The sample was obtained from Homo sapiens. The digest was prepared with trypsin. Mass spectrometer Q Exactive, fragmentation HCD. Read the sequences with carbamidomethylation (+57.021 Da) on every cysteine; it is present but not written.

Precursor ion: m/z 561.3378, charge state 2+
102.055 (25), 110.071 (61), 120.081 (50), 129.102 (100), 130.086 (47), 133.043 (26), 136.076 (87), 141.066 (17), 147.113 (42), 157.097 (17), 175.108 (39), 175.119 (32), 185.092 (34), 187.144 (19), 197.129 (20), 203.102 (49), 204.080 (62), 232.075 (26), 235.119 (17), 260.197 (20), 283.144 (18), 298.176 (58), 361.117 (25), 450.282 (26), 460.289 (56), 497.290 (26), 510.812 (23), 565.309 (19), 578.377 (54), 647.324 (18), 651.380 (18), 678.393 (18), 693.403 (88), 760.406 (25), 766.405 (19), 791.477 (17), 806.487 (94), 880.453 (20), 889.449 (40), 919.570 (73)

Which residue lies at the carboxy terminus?
K, lysine.

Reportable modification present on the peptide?
No, none.

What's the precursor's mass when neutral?
Computed: 1120.661 Da. Method: (m/z − 1.00728) × 2.

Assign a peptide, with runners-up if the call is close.
TTLLDKFRK
How sure: very strong

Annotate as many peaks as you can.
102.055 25 none
110.071 61 none
120.081 50 immonium F
129.102 100 y1-H2O
130.086 47 y1-NH3
133.043 26 none
136.076 87 none
141.066 17 none
147.113 42 y1
157.097 17 none
175.108 39 a2
175.119 32 none
185.092 34 b2-H2O
187.144 19 none
197.129 20 none
203.102 49 b2
204.080 62 none
232.075 26 none
235.119 17 none
260.197 20 none
283.144 18 none
298.176 58 b3-H2O
361.117 25 none
450.282 26 y3
460.289 56 y7^2
497.290 26 none
510.812 23 y8^2
565.309 19 none
578.377 54 y4
647.324 18 none
651.380 18 none
678.393 18 none
693.403 88 y5
760.406 25 none
766.405 19 none
791.477 17 none
806.487 94 y6
880.453 20 none
889.449 40 none
919.570 73 y7
Probable second peptide in the scan: CAELEEELK (2+), giving b2 232.08; y2 260.20; b3 361.12; y5 647.32; y6 760.41; y7 889.45